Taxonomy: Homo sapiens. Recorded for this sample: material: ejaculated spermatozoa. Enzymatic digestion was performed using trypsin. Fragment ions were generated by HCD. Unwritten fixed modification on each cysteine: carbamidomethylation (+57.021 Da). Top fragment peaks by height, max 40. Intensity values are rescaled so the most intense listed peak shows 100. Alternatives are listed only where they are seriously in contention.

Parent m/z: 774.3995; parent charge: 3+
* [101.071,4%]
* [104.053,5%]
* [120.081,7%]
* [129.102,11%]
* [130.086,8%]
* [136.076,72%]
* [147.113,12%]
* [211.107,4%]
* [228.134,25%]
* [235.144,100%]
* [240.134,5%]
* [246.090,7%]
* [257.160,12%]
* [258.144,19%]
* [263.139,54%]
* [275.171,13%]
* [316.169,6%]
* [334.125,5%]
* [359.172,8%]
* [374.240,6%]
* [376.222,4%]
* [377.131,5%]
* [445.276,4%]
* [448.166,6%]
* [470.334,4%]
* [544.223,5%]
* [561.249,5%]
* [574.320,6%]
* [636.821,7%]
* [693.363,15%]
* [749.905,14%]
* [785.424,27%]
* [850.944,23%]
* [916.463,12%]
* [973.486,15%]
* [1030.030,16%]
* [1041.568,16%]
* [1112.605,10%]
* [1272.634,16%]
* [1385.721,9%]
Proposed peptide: YVLNMMALLCAPVRDEAVQK (confident, 99%)
Elemental formula: C101H169N27O29S3; Mass error: +1.1 ppm; Intensity explained: 95%; Bond coverage: 15 of 19; From protein: T-complex protein 11 homolog (TCP11, Q8WWU5); Protein's organism: Homo sapiens
Identified fragments: y1 147.113, y2 275.171, y3 374.240, y4 445.276, y5 574.320, y9 1041.568, y10 1112.605, y11 1272.634, y11++ 636.821, y12 1385.721, y12++ 693.363, y13++ 749.905, y14++ 785.424, y15++ 850.944, y16++ 916.463, y17++ 973.486, y18++ 1030.030, b2 263.139, b3 376.222, y1-H2O 129.102, y1-NH3 130.086, y2-H2O 257.160, y2-NH3 258.144, a2 235.144, internal LN 228.134, internal NM 246.090, internal MAL 316.169, internal MMA 334.125, internal LNM 359.172, internal NMM 377.131, internal NMMA 448.166, imm. Q 101.071, imm. M 104.053, imm. Y 136.076